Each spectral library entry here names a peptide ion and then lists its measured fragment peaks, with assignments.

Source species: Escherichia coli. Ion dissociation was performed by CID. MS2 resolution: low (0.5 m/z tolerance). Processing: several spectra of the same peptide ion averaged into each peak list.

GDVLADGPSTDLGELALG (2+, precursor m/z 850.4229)
-----
[373.20, 17]
[384.80, 22]
[438.20, 13]
[456.30, 42] [b_5]
[484.10, 15]
[559.30, 16]
[571.20, 52] [b_6]
[628.10, 15]
[668.60, 12]
[699.90, 13]
[719.30, 16]
[720.50, 76]
[721.50, 32]
[746.60, 26]
[747.30, 85]
[756.20, 589]
[757.20, 47]
[757.90, 15]
[764.10, 18]
[776.30, 17]
[785.90, 16]
[787.10, 50]
[795.30, 14]
[803.60, 40]
[804.50, 22]
[806.30, 16]
[811.00, 20]
[812.70, 999]
[814.70, 91]
[815.90, 36]
[817.10, 15]
[818.40, 21]
[821.30, 49]
[823.30, 21]
[831.30, 21]
[832.10, 93]
[832.80, 41]
[833.50, 22]
[888.30, 23] [y_9]
[913.40, 15]
[943.50, 18]
[953.70, 27]
[1056.20, 12]
[1057.10, 15]
[1059.10, 19]
[1072.60, 28] [y_11]
[1102.70, 13]
[1123.70, 23]
[1129.40, 72] [y_12]
[1141.50, 37] [b_12]
[1169.40, 36]
[1192.20, 30]
[1201.80, 41]
[1202.60, 26]
[1240.70, 24]
[1244.30, 103] [y_13]
[1245.20, 20] [y_13 iso1]
[1315.50, 68] [y_14]
[1327.50, 86] [b_14]
[1328.20, 14]
[1428.30, 55]
[1440.40, 53] [b_15]
[1441.50, 12] [b_15 iso1]
[1511.70, 143] [b_16]
-----
Confidence: 99%

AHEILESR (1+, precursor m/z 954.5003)
-----
[320.30, 156]
[338.20, 496] [b_3]
[339.30, 90]
[362.10, 98]
[408.20, 88]
[423.20, 76]
[433.20, 45] [b_4-18]
[451.20, 446] [b_4]
[452.20, 122] [b_4 iso1]
[469.50, 44]
[493.30, 49]
[504.20, 93] [y_4]
[509.60, 61]
[519.20, 54]
[536.20, 93] [a_5]
[537.30, 48]
[538.30, 48]
[546.30, 53]
[564.20, 560] [b_5]
[565.30, 151] [b_5 iso1]
[580.30, 147]
[581.30, 49]
[599.40, 59]
[600.30, 82] [y_5-17]
[617.30, 999] [y_5]
[618.40, 228] [y_5 iso1]
[622.40, 79]
[651.40, 45]
[665.20, 95]
[667.20, 52]
[675.30, 127] [b_6-18]
[676.30, 50] [b_6-18 iso1]
[693.20, 781] [b_6]
[694.30, 230] [b_6 iso1]
[728.40, 82] [y_6-18]
[729.20, 67]
[734.30, 44]
[745.60, 50]
[746.40, 170] [y_6]
[747.50, 45] [y_6 iso1]
[752.30, 72]
[762.30, 181] [b_7-18]
[763.30, 81] [b_7-18 iso1]
[780.30, 396] [b_7]
[781.40, 107] [b_7 iso1]
[797.40, 71]
[798.50, 66]
[799.20, 71]
[808.60, 47]
[876.40, 180]
[877.50, 72]
[883.40, 81] [y_7]
[894.30, 270]
[895.50, 88]
[901.60, 49]
[902.40, 56]
[910.50, 48]
[918.70, 151]
[919.40, 343]
[920.40, 168]
[924.50, 94]
[936.40, 943] [precursor-18]
[937.40, 883]
[938.50, 169]
-----
Confidence: 99%

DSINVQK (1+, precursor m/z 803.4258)
-----
[239.10, 41]
[240.20, 35]
[257.20, 92] [y_2-18]
[258.20, 172] [y_2-17]
[275.30, 216] [y_2]
[298.00, 45]
[314.60, 53]
[315.80, 46]
[327.30, 52]
[329.40, 54]
[342.20, 43]
[343.30, 55]
[351.20, 45]
[355.40, 38]
[370.20, 29]
[374.20, 236] [y_3]
[394.00, 68]
[398.30, 35]
[399.40, 65]
[407.00, 44]
[412.30, 91] [b_4-18]
[413.10, 59]
[426.10, 38]
[427.10, 34]
[430.30, 125] [b_4]
[456.10, 42]
[457.10, 29]
[466.30, 75]
[471.40, 112]
[477.10, 30]
[482.60, 41]
[484.20, 174]
[488.30, 390] [y_4]
[494.10, 116]
[507.30, 29]
[508.20, 29]
[511.20, 181] [b_5-18]
[512.30, 287]
[517.80, 36]
[529.40, 499] [b_5]
[530.20, 140]
[552.30, 38]
[601.30, 141] [y_5]
[605.30, 41]
[621.40, 58]
[622.20, 78]
[623.40, 47]
[629.30, 39]
[639.40, 124] [b_6-18]
[640.40, 206]
[657.40, 90] [b_6]
[658.30, 32] [b_6 iso1]
[670.20, 81]
[671.30, 33]
[674.50, 97]
[688.50, 999] [y_6]
[740.00, 38]
[741.30, 92]
[768.40, 139]
[769.40, 38]
[773.60, 89]
[784.50, 95]
[785.60, 437] [precursor-18]
[786.50, 565] [precursor-17]
-----
Confidence: 95%

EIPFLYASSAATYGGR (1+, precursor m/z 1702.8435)
-----
[582.20, 15]
[592.20, 17]
[624.40, 12]
[661.30, 13]
[679.40, 11]
[695.30, 16]
[745.20, 21]
[764.40, 13]
[782.40, 16]
[816.30, 16]
[851.60, 11]
[869.50, 15]
[903.40, 13]
[940.50, 16]
[991.50, 11]
[1043.30, 13]
[1103.60, 20]
[1216.60, 18]
[1443.70, 17]
[1460.70, 62] [y_14]
[1461.70, 35] [y_14 iso1]
[1555.80, 28]
[1556.70, 33]
[1573.80, 185] [y_15]
[1574.80, 129] [y_15 iso1]
[1622.90, 11]
[1623.70, 10]
[1636.90, 11]
[1637.90, 10]
[1640.80, 71]
[1641.80, 63]
[1642.80, 17]
[1648.90, 11]
[1649.70, 15]
[1654.80, 31]
[1655.80, 24]
[1658.70, 116]
[1659.80, 93]
[1660.80, 18]
[1666.80, 273]
[1667.80, 267]
[1668.80, 43]
[1672.80, 40]
[1673.80, 35]
[1684.80, 999] [precursor-18]
[1685.80, 712]
[1686.80, 92]
-----
Confidence: 99%

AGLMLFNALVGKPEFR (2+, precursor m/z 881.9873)
-----
[310.20, 64]
[322.10, 340] [y_2]
[373.00, 101] [b_4]
[520.20, 81]
[548.40, 999] [y_4]
[549.50, 211] [y_4 iso1]
[654.50, 88]
[676.30, 287] [y_5]
[733.40, 921] [y_6]
[734.40, 348] [y_6 iso1]
[735.60, 152]
[783.50, 85]
[790.50, 103]
[814.50, 83] [y_7-18]
[818.50, 237] [b_8]
[832.20, 452] [y_7]
[832.80, 305]
[833.80, 238]
[866.60, 160]
[914.40, 179] [b_9-17]
[931.10, 142]
[945.70, 357] [y_8]
[972.30, 102]
[1013.60, 191] [b_10-17]
[1017.50, 201]
[1030.30, 142] [b_10]
[1086.60, 97]
[1113.80, 63] [y_10-17]
[1130.70, 198] [y_10]
[1131.80, 243]
[1277.60, 284] [y_11]
[1279.00, 117]
[1392.10, 75]
[1441.70, 105] [b_14]
[1443.70, 179]
-----
Confidence: 99%